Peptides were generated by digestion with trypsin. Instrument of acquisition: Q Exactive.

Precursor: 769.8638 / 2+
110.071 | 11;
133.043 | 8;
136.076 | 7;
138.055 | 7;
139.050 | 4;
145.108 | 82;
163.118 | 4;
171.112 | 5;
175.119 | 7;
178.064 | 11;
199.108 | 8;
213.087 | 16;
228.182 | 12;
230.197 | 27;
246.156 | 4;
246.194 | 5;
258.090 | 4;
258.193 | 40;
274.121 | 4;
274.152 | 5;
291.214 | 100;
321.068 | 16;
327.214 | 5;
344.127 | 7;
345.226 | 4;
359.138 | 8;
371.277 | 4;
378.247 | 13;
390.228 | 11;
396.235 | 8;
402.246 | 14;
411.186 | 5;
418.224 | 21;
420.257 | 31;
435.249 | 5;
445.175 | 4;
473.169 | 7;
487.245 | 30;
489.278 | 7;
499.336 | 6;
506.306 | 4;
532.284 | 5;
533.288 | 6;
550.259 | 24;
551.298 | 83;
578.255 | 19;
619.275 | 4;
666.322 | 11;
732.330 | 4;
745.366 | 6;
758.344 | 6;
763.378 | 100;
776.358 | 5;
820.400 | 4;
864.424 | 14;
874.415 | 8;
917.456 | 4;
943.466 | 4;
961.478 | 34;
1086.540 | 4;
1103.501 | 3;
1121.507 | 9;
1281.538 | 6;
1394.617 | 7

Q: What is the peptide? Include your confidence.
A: [iTRAQ4plex]-IC[Carbamidomethyl]C[Carbamidomethyl]PTPDMEK[iTRAQ4plex]
Reliability: 0.99

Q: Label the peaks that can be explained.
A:
imm C(cam)	133.043
whole tag	145.108
int. PT-CO	171.112
int. PT	199.108
int. PD	213.087
a1+	230.197
int. C[Carbamidomethyl]P	258.090
b1+	258.193
y1+	291.214
int. C[Carbamidomethyl]C[Carbamidomethyl]	321.068
int. PDM	344.127
int. C[Carbamidomethyl]PT	359.138
a2+	390.228
y2-H2O+	402.246
int. PTPD	411.186
b2+	418.224
y2+	420.257
int. TPDM	445.175
int. PDME	473.169
y3-H2O+	533.288
a3+	550.259
y3+	551.298
b3+	578.255
y4+	666.322
y5-H2O+	745.366
b5-H2O+	758.344
y5+	763.378
b5+	776.358
y6+	864.424
y7-H2O+	943.466
y7+	961.478
y8-H2O+	1103.501
y8+	1121.507
y9+	1281.538